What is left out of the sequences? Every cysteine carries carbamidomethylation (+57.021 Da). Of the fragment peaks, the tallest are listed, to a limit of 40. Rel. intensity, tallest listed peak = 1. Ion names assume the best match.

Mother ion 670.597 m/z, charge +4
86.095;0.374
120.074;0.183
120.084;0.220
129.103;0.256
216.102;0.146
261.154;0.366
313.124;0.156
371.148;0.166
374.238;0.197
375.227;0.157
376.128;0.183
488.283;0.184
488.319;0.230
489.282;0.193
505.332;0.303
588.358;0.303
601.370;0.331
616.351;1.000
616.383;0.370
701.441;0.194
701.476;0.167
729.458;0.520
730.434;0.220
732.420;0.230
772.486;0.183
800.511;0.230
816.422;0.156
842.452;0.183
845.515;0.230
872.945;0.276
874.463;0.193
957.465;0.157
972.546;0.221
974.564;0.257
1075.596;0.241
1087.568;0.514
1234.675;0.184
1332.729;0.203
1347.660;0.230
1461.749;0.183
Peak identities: 261.154 -> y2, 374.238 -> y3, 601.370 -> y5, 732.420 -> y6, 1075.596 -> y9, 1332.729 -> y12, 1461.749 -> y13, 616.351 -> b5, 729.458 -> b6, 972.546 -> b9, 1087.568 -> b10, 1347.660 -> b12, 129.103 -> y1-18, 86.095 -> immonium L/I, 120.084 -> immonium F
Sequence: RLFAQLAGDDMEVSATELMNILNK - 90%
PTMs: none
Formula: C115H191N31O38S2
Matched intensity: 49%
From protein: Calpain small subunit 1 (CAPNS1, P04632)
Protein's organism: Homo sapiens
Observed mass: 2678.359 Da
Stretches of unproven order: R1-Q5, A7-D9, V13-A15, T16-L18, N20-I21, N23-K24

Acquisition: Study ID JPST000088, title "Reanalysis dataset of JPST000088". Species of origin: Homo sapiens. The peptides come from proteins digested with trypsin. MS/MS acquired on TripleTOF 5600.